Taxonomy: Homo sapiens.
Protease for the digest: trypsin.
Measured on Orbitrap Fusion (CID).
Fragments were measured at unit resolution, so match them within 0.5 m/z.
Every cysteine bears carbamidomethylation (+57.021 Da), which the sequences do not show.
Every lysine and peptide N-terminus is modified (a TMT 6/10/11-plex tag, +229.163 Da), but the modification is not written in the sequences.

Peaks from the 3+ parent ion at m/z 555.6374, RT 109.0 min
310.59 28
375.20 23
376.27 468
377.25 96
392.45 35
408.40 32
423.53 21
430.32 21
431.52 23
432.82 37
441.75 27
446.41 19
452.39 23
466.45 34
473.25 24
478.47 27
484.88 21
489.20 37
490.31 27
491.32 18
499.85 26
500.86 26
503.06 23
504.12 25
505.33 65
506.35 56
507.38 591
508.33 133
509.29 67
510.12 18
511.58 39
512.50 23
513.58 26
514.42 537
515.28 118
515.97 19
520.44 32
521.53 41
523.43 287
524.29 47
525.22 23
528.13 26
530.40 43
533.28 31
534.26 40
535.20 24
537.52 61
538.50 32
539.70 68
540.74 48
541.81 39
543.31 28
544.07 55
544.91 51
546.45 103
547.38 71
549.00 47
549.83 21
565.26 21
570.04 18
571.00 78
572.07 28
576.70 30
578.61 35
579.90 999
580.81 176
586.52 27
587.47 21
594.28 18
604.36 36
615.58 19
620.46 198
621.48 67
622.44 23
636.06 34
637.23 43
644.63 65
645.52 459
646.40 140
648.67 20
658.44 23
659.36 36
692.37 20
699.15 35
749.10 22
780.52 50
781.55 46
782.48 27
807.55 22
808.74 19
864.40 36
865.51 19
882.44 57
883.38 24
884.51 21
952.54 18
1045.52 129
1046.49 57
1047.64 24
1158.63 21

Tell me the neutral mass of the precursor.
Neutral mass: 1663.890 Da; formula: (m/z − 1.00728) × 3.

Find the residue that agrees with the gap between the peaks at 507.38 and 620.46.
The gap comes to 113.08. The residue that fits is leucine or isoleucine (L/I), residue mass 113.08.

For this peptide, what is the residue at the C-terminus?
The residue is lysine (K).

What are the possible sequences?
* AYTSETYLMK (secure, 99%)

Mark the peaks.
376.27 = y1 | 377.25 = y1 isotope | 507.38 = y2 | 508.33 = y2 isotope | 514.42 = b7-H2O 2+ | 523.43 = b7 2+ | 565.26 = b3 | 579.90 = b8 2+ | 620.46 = y3 | 621.48 = y3 isotope | 645.52 = b9 2+ | 882.44 = b6 | 883.38 = b6 isotope | 1045.52 = b7 | 1046.49 = b7 isotope | 1158.63 = b8

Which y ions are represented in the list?
y1, y2 and y3.

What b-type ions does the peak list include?
b3, b6, b7, b8 and b9.